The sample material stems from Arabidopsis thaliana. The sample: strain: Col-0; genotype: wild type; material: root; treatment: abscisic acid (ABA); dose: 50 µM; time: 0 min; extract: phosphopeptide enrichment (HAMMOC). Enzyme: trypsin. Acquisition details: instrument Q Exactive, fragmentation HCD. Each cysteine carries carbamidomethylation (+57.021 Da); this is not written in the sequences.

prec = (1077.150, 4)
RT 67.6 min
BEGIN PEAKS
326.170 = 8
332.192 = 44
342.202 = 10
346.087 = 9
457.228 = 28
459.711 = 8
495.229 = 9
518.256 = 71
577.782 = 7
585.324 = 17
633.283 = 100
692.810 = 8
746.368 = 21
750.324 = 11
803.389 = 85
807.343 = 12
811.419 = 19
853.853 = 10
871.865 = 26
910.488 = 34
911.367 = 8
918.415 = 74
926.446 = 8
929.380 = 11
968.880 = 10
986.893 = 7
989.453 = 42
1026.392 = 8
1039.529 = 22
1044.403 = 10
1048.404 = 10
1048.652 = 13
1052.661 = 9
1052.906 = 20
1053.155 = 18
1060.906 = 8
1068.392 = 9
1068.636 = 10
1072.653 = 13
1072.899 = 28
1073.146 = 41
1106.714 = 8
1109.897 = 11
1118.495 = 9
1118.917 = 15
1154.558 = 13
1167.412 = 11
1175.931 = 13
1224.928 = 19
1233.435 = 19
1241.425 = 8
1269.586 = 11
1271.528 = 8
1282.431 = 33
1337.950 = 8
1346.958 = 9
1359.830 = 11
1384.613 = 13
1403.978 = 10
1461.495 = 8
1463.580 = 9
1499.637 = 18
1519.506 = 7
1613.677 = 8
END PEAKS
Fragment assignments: 332.192 y4, 518.256 y6 +GE, 633.283 y7 +D, 746.368 y8 +L, 803.389 y9 +G, 918.415 y10 +D, 459.711 y10(2+), 989.453 y11 +A, 495.229 y11(2+), 1118.495 y12 +E, 1463.580 y15 +DDD, 853.853 y17(2+) +DK, 911.367 y18(2+) +D, 968.880 y19(2+) +D, 1026.392 y20(2+) +D, 1109.897 y21(2+) +S[+79.9663], 1167.412 y22(2+) +D, 1224.928 y23(2+) +D, 1282.431 y24(2+) +D, 1346.958 y25(2+) +E, 1403.978 y26(2+) +N, 1461.495 y27(2+) +D, 1359.830 y37(3+), 342.202 b3 +IDL, 457.228 b4 +D, 585.324 b5 +K, 811.419 b7 +PE, 910.488 b8 +V, 1039.529 b9 +E, 1154.558 b10 +D, 577.782 b10(2+), 1269.586 b11 +D, 1384.613 b12 +D, 692.810 b12(2+), 1499.637 b13 +D, 750.324 b13(2+), 1613.677 b14 +N, 807.343 b14(2+), 871.865 b15(2+) +E, 929.380 b16(2+) +D, 986.893 b17(2+) +D, 1044.403 b18(2+) +D, 1060.906 y21-98(2+), 1175.931 y23-98(2+), 1233.435 y24-98(2+), 1337.950 y25-18(2+), 1052.661 precursor-98(4+), 1072.653 precursor-18(4+), 1072.899 precursor-17(4+), 326.170 int. PEV, 346.087 int. DDD, 1052.906 precursor-98(4+) isotope, 1053.155 precursor-98(4+) 2nd isotope, 1073.146 precursor-17(4+) isotope
Rank 1: IDLDKPEVEDDDDNEDDDS[+79.9663]DDDDKDDDEADGLDGEAGGK
Confidence: very strong
Modifications: phosphorylation on S19
Formula: C164H246N43O91P
Monoisotopic mass: 4304.5681 Da
Bonds covered: 29 of 38
Species: Arabidopsis thaliana